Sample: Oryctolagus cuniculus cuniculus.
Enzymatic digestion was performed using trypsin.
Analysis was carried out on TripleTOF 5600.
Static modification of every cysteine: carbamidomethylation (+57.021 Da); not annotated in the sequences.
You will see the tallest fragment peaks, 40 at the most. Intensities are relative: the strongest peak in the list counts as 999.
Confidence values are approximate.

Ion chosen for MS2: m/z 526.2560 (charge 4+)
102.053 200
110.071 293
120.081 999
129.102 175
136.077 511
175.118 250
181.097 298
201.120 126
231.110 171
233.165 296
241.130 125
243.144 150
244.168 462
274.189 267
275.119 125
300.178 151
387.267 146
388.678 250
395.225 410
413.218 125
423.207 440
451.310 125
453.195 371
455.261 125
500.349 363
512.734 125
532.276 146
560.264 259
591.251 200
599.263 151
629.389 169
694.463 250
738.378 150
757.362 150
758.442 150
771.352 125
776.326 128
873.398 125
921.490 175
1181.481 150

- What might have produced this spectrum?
  REHHTDEFEYEELIVR
P(correct): 0.99

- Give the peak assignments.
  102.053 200 ?
110.071 293 H immonium
120.081 999 F immonium
129.102 175 ?
136.077 511 Y immonium
175.118 250 y1
181.097 298 ?
201.120 126 ?
231.110 171 ?
233.165 296 ?
241.130 125 ?
243.144 150 ?
244.168 462 ?
274.189 267 y2
275.119 125 ?
300.178 151 ?
387.267 146 y3
388.678 250 b6++
395.225 410 ?
413.218 125 ?
423.207 440 b3
451.310 125 ?
453.195 371 b7++
455.261 125 ?
500.349 363 y4
512.734 125 ?
532.276 146 ?
560.264 259 b4
591.251 200 b9++
599.263 151 ?
629.389 169 y5
694.463 250 ?
738.378 150 ?
757.362 150 ?
758.442 150 y6
771.352 125 ?
776.326 128 b6
873.398 125 ?
921.490 175 y7
1181.481 150 b9

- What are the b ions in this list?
  b3, b4, b6, b7 and b9.

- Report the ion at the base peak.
  The identity of the m/z 120.081 peak is F immonium: the immonium ion of phenylalanine.

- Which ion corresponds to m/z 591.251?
  m/z 591.251 is due to b9++, that is, the first 9 residues (REHHTDEFE), charge 2+.

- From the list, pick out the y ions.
  y1, y2, y3, y4, y5, y6 and y7.